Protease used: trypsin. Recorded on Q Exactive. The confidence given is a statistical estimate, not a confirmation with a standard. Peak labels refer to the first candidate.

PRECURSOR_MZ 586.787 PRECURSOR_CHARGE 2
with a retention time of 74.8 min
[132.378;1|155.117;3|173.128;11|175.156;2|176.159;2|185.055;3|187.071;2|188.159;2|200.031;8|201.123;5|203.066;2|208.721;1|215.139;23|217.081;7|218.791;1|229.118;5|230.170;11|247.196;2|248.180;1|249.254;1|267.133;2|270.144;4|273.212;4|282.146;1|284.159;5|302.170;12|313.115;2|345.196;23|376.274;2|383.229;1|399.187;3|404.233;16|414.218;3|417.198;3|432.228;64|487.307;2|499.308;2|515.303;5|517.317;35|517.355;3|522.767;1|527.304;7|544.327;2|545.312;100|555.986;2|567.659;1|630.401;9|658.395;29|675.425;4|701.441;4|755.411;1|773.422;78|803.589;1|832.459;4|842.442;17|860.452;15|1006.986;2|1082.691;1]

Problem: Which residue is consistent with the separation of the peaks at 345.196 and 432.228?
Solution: The peaks are 87.032 apart, matching serine (S) with residue mass 87.032.

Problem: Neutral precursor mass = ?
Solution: In daltons, 1171.559, from (m/z − 1.00728) × 2.

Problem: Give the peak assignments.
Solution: {"545.31": "b3", "773.42": "b5", "432.23": "b2", "517.32": "a3", "658.40": "b4", "345.20": "b1", "215.14": "y2-98", "842.44": "b6-18", "404.23": "a2", "860.45": "b6", "302.17": "y3-98", "230.17": "intact tag", "173.13": "internal SL-28", "630.40": "a4", "200.03": "y1", "527.30": "b3-18", "201.12": "internal SL", "229.12": "internal ID", "832.46": "a6", "185.06": "internal DS-18", "417.20": "y4-98", "414.22": "b2-18", "203.07": "internal DS", "313.12": "y2", "755.41": "b5-18"}

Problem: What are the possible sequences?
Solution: (tmt)-DSLIDSLT(ph)
Conf.: 0.99

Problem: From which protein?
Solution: Eukaryotic translation initiation factor 6 (EIF6, P56537), residues 238 to 245.

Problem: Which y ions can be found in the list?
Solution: y1 and y2.

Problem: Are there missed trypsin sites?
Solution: No site was missed.

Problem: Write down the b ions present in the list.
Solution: b1, b2, b3, b4, b5 and b6.